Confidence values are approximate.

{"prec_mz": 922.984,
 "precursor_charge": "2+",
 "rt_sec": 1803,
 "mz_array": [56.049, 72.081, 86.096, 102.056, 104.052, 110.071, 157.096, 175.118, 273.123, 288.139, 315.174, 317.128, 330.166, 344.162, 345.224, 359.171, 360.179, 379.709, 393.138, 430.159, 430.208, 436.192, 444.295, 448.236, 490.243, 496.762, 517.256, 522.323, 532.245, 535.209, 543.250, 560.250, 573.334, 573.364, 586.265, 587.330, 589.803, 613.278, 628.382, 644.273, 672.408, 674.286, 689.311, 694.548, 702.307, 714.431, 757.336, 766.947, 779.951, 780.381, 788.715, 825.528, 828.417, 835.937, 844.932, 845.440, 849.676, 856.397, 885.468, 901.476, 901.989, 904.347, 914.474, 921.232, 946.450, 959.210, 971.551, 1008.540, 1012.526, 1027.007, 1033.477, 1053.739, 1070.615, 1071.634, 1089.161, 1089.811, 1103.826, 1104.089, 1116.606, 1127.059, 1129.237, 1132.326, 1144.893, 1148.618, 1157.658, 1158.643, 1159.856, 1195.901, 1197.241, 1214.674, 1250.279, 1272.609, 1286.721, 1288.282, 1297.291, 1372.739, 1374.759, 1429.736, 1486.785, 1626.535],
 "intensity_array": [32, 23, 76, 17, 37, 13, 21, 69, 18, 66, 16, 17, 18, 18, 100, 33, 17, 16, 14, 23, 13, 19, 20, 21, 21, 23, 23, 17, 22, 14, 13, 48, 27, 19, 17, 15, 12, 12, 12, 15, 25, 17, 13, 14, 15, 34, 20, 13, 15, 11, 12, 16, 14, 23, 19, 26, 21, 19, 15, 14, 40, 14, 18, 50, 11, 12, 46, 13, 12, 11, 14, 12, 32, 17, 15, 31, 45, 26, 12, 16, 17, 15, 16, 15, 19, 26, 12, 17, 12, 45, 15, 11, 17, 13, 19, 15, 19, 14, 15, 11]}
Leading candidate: [Carbamyl]-LMANSAGSVADLVEVGIR (prob. 90%)
Elemental formula: C77H133N23O27S
Theoretical neutral mass: 1843.9462 Da
Intensity explained: 41%
Backbone bonds with an ion: 14 of 17
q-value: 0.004
Observed mass: 1843.953 Da
Stretches of unproven order: A10-L12, G16-I17
Labelled peaks: 72.081 = Imm-V; 86.096 = Imm-L/I; 102.056 = Imm-E; 104.052 = Imm-M; 157.096 = b1; 175.118 = y1; 288.139 = b2; 317.128 = int(MAN); 345.224 = y3; 359.171 = b3; 444.295 = y4; 560.250 = b5; 573.334 = y5; 613.278 = b6-H2O; 672.408 = y6; 757.336 = b8-H2O; 835.937 = y17-H2O++; 844.932 = y17++; 845.440 = y17++ isotope; 856.397 = b9-H2O; 914.474 = precursor-NH3++; 971.551 = y9; 1070.615 = y10; 1157.658 = y11; 1214.674 = y12; 1272.609 = b13; 1372.739 = y14; 1486.785 = y15

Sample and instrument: Protease: trypsin. Fragmentation mode: CID.